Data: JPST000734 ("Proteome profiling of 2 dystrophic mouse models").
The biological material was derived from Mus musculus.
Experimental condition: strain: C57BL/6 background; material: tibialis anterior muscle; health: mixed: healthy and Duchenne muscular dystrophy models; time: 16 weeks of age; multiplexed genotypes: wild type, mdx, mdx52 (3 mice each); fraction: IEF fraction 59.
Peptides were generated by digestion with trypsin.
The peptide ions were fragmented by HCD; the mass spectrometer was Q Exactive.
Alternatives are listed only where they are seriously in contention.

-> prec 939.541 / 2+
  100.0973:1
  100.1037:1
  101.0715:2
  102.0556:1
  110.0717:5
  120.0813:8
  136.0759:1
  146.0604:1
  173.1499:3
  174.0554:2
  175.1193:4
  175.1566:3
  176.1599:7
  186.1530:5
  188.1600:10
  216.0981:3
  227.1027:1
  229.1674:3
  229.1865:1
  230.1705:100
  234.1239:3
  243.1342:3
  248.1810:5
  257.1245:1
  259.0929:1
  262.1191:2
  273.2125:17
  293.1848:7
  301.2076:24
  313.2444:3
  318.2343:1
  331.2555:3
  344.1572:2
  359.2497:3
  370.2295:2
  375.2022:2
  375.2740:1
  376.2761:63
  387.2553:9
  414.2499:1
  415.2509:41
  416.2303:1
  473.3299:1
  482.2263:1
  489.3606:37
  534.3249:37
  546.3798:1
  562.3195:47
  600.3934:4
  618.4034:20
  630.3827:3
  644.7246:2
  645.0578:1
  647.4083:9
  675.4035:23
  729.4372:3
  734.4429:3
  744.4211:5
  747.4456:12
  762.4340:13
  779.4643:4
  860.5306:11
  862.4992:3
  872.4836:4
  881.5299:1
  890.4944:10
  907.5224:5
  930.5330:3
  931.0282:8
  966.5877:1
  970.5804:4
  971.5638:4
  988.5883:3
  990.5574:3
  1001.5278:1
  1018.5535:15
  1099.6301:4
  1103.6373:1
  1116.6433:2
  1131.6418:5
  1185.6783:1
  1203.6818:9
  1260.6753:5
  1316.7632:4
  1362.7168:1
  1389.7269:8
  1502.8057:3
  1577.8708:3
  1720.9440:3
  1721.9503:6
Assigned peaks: 101.07 (Imm-Q) | 102.06 (Imm-E) | 120.08 (Imm-F) | 216.10 (int. SQ) | 230.17 (whole tag) | 234.12 (int. NF-CO) | 243.13 (int. LE) | 257.12 (int. QQ) | 259.09 (int. EE) | 262.12 (int. NF) | 273.21 (a1) | 301.21 (b1) | 344.16 (int. SQQ) | 359.25 (y1-NH3) | 375.20 (int. NFL) | 376.28 (y1) | 387.26 (a2) | 415.25 (b2) | 489.36 (y2) | 534.32 (a3) | 562.32 (b3) | 600.39 (y3-H2O) | 618.40 (y3) | 647.41 (a4) | 675.40 (b4) | 729.44 (y4-H2O) | 734.44 (a5) | 744.42 (b5-H2O) | 747.45 (y4) | 762.43 (b5) | 860.53 (y5) | 862.50 (a6) | 872.48 (b6-H2O) | 890.49 (b6) | 930.53 (precursor-H2O^2+) | 931.03 (precursor-NH3^2+) | 970.58 (y6-H2O) | 971.56 (y6-NH3) | 988.59 (y6) | 990.56 (a7) | 1001.53 (b7-NH3) | 1018.55 (b7) | 1099.63 (y7-NH3) | 1103.64 (a8) | 1116.64 (y7) | 1131.64 (b8) | 1185.68 (y8-H2O) | 1203.68 (y8) | 1260.68 (b9) | 1316.76 (y9) | 1389.73 (b10) | 1502.81 (b11) | 1577.87 (y11)
Call: (+229.16)-ANFLSQQLEEIK(+229.16) (confident)
Chemical formula: C79[13C]8H142N18[15N]2O25 | Calculated monoisotopic mass: 1877.0664 Da | Matched intensity: 86% | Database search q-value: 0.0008 | Protein's organism: Mus musculus | Neutral mass: 1877.067 Da